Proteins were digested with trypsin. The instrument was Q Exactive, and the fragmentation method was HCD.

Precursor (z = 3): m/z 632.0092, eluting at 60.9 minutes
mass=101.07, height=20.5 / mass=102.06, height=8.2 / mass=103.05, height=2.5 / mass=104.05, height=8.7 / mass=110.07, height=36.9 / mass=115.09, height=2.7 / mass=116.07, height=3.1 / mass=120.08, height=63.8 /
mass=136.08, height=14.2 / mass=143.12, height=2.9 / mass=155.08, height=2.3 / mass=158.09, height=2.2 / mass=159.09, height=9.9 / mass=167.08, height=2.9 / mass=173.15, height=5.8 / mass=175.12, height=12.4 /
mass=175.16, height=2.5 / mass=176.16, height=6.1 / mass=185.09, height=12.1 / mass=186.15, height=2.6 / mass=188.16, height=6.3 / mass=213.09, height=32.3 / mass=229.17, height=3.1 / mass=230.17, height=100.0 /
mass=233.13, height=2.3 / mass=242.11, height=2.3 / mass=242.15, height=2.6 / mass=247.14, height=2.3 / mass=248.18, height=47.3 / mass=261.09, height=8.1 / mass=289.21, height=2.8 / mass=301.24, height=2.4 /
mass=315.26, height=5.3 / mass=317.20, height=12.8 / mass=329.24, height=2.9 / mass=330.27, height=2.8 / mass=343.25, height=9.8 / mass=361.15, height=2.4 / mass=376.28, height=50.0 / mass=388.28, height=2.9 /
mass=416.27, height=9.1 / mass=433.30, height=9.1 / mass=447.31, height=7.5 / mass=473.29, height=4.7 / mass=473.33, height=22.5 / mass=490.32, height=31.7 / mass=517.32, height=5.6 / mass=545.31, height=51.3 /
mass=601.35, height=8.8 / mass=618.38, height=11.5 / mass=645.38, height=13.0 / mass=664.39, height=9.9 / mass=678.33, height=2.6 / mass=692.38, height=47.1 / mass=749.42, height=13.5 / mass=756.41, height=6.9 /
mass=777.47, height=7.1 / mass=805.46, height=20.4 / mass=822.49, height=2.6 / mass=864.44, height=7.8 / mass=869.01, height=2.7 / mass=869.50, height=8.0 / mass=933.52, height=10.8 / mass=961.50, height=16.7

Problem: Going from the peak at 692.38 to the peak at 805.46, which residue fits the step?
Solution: The residue matching the gap of 113.08 is leucine or isoleucine (L/I), residue mass 113.08.

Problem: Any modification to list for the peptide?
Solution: Yes: a TMT 6/10/11-plex tag on the N-terminus and a TMT 6/10/11-plex tag on K12.

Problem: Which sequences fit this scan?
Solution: (tmt)-SVEFLQPDMQNK(tmt)
Chance of being right: 99%

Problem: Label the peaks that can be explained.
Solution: {"Imm-Q": 101.07, "Imm-E": 102.06, "Imm-M": 104.05, "Imm-F": 120.08, "int(PD-CO)": 185.09, "int(PD)": 213.09, "cleaved tag": 230.17, "int(LQ)": 242.15, "a1": 289.21, "b1": 317.20, "y1": 376.28, "a2": 388.28, "b2": 416.27, "y2-NH3": 473.29, "y2": 490.32, "a3": 517.32, "b3": 545.31, "y3-NH3": 601.35, "y3": 618.38, "a4": 664.39, "b4": 692.38, "y4": 749.42, "a5": 777.47, "b5": 805.46, "y5": 864.44, "b6": 933.52, "y6": 961.50}

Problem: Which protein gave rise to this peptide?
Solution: Complement C4B (Chido/Rodgers blood group) (LOC100703919, I3J3V3), residues 1133 to 1144.

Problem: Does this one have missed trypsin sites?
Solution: There are none.